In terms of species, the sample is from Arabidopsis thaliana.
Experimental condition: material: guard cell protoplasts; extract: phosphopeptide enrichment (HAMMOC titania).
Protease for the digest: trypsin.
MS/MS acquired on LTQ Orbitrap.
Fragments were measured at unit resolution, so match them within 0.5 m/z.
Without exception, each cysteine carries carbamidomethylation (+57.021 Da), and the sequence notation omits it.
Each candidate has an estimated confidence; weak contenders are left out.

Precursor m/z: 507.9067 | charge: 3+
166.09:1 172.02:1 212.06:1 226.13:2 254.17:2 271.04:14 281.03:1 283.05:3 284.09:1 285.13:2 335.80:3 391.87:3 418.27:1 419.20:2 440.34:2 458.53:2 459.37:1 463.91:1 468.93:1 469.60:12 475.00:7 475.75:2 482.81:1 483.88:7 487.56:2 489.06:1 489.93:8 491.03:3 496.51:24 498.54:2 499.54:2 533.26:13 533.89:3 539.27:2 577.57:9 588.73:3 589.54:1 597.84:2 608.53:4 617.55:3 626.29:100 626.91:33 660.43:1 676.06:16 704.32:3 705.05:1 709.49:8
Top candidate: NGVGEVES[+79.9663]PIERR (high)
Elemental formula: C59H101N20O25P
Calculated monoisotopic mass: 1520.6984 Da
Precursor error: -0.1 ppm
Explained intensity: 54%
Backbone bonds with an ion: 7 of 12
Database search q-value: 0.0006
Peak annotations: b3-NH3 (254.17) | b3 (271.04) | y5++ (335.80) | y7++ (483.88) | y8++ (533.26) | y10-H3PO4++ (577.57) | y9-H2O++ (588.73) | y9++ (597.84) | y10++ (626.29) | y11++ (676.06) | y12++ (704.32)